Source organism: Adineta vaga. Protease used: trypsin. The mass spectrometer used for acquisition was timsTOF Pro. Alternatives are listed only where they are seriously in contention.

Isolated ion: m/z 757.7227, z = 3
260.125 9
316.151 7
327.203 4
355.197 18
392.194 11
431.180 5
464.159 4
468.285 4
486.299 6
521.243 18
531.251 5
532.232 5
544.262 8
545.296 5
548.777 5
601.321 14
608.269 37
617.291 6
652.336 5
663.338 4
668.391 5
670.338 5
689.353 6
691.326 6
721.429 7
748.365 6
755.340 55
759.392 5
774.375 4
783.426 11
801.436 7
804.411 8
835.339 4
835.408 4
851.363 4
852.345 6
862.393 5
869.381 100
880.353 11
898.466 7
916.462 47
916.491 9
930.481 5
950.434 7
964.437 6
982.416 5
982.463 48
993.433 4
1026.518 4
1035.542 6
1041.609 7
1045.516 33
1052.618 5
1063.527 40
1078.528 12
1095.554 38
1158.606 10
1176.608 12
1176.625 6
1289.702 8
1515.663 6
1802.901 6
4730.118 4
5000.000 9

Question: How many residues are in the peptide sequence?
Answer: 20 amino acid residues.

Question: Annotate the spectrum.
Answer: 260.125 b3, 316.151 internal-LDS, 355.197 b4-H2O, 392.194 y3, 431.180 internal-DSLD, 468.285 b5-H2O, 486.299 b5, 521.243 y4, 601.321 b6, 608.269 y5, 670.338 b7-H2O, 755.340 y6, 783.426 b8-H2O, 801.436 b8, 851.363 y7-H2O, 852.345 y7-NH3, 869.381 y7, 898.466 b9-H2O, 916.462 b9, 964.437 y8-H2O, 982.463 y8, 1035.542 a10, 1045.516 b10-H2O, 1063.527 b10, 1078.528 y9-NH3, 1095.554 y9, 1158.606 b11-H2O, 1176.608 b11, 1289.702 b12

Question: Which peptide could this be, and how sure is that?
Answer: TGTILDSLDFILLNFSEMNK (99%)